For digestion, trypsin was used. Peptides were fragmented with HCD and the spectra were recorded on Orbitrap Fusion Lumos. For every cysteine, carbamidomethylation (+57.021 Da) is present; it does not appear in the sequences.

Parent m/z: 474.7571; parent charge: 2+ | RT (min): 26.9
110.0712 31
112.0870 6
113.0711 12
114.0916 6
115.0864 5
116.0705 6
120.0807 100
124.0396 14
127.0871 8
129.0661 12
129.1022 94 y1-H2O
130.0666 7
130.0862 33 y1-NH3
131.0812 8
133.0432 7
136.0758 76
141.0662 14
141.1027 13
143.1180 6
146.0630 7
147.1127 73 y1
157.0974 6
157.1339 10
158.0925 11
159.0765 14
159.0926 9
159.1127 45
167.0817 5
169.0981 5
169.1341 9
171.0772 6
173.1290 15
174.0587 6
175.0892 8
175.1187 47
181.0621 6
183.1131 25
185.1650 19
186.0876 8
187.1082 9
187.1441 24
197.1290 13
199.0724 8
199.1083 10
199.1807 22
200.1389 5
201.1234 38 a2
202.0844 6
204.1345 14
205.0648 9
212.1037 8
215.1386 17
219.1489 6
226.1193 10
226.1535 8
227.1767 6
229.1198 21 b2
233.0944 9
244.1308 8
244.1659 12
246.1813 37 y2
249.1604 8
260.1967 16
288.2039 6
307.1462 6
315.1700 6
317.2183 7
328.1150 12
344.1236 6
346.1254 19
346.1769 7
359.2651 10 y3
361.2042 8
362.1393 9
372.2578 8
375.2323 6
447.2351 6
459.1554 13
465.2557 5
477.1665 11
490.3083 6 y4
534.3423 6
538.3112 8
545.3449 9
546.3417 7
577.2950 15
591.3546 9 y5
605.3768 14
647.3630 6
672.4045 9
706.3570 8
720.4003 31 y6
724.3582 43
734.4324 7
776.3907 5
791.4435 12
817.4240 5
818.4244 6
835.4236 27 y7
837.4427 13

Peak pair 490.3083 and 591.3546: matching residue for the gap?
Taking the difference yields 101.0463, in agreement with threonine (T), residue mass 101.0477.

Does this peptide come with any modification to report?
Nope.

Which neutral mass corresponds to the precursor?
Neutral mass = 2 × (m/z − 1.00728) = 947.500 Da.

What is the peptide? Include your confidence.
LDETMLVK (near certain)

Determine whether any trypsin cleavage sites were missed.
Zero.

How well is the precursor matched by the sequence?
By calculation the m/z is 474.7572, which means an error of -0.1 ppm.